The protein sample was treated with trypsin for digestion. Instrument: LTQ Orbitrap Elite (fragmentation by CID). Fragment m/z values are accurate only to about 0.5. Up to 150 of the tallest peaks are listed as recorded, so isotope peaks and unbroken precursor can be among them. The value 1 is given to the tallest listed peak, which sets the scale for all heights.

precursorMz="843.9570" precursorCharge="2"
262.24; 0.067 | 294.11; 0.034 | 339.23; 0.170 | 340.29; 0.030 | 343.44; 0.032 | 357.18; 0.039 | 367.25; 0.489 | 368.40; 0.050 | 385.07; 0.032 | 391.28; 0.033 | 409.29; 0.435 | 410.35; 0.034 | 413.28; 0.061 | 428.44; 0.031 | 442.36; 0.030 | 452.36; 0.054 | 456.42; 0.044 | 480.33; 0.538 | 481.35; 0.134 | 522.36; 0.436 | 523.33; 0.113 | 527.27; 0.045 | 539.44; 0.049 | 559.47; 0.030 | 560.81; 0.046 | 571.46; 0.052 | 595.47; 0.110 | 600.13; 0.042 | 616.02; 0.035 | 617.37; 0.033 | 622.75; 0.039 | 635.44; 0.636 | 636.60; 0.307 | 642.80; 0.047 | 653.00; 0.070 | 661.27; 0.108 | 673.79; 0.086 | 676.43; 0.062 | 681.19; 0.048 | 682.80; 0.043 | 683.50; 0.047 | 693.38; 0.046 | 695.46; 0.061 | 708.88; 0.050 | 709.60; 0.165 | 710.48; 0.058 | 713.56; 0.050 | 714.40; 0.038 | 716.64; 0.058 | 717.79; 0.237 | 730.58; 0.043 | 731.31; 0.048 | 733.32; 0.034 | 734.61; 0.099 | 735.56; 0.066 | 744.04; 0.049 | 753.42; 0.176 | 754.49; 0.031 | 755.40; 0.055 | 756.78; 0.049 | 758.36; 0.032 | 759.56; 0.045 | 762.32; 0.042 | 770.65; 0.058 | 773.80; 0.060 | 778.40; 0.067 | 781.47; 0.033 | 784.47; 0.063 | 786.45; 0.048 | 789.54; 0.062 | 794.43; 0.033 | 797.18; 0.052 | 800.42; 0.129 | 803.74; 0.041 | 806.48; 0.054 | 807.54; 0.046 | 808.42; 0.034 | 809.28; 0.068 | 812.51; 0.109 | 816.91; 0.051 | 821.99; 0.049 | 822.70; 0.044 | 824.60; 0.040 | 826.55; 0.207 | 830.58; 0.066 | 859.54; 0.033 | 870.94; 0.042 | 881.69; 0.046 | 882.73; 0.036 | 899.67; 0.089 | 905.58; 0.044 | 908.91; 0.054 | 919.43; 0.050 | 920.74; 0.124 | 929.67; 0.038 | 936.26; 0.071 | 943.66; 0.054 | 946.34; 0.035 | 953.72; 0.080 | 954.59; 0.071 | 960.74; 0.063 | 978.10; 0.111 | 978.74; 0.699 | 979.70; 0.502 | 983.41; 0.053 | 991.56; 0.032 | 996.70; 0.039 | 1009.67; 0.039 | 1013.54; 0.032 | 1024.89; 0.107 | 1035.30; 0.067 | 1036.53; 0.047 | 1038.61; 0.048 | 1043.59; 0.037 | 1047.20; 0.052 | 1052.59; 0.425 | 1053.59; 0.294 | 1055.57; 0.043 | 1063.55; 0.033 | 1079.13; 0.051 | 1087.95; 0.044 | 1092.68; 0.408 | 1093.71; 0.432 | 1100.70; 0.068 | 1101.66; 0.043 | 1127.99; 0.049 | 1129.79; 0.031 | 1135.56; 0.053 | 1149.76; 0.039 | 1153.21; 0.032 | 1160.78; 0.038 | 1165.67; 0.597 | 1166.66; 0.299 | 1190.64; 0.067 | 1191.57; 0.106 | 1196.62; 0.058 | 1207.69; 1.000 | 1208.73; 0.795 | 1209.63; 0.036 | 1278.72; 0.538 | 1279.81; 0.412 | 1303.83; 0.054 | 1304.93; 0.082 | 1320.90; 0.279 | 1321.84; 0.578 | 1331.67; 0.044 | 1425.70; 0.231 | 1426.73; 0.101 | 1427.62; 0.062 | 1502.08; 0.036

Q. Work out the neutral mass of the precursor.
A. By the relation M = (m/z − 1.00728) × 2, M is 1685.899 Da.

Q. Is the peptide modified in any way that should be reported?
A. Yes. Modification entry: cyclisation to pyroglutamate on the N-terminus.

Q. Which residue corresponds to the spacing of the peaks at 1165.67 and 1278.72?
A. That is a gap of 113.05, so it matches leucine or isoleucine (L/I) (residue mass 113.08).

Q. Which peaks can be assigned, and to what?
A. 262.24 y2; 409.29 y3; 522.36 y4; 635.44 y5; 734.61 y6; 978.74 y8; 1092.68 y9; 1207.69 y10; 1320.90 y11; 661.27 y11 2+; 717.79 y12 2+; 753.42 y13 2+; 367.25 b4; 480.33 b5; 806.48 b8; 1052.59 b10; 1165.67 b11; 1278.72 b12; 1425.70 b13; 391.28 y3-H2O; 617.37 y5-H2O; 1190.64 y10-NH3; 339.23 a4; 452.36 a5; 595.47 b6 or y10-H2O 2+; 368.40 b4 M+1; 410.35 y3 M+1; 481.35 b5 M+1; 523.33 y4 M+1; 636.60 y5 M+1; 979.70 y8 M+1; 1053.59 b10 M+1; 1166.66 b11 M+1; 1208.73 y10 M+1; 1279.81 b12 M+1; 1426.73 b13 M+1

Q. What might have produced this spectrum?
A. {"[-17.0265]-QAALLDNPFVLLFDK": "99%"}

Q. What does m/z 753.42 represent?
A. m/z 753.42 corresponds to y13 2+, i.e. the last 13 residues (ALLDNPFVLLFDK), charge 2+.

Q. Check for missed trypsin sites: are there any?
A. No missed sites.

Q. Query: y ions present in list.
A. y2, y3, y4, y5, y6, y8, y9, y10, y11, y12 and y13.

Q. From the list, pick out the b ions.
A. b4, b5, b8, b10, b11, b12 and b13.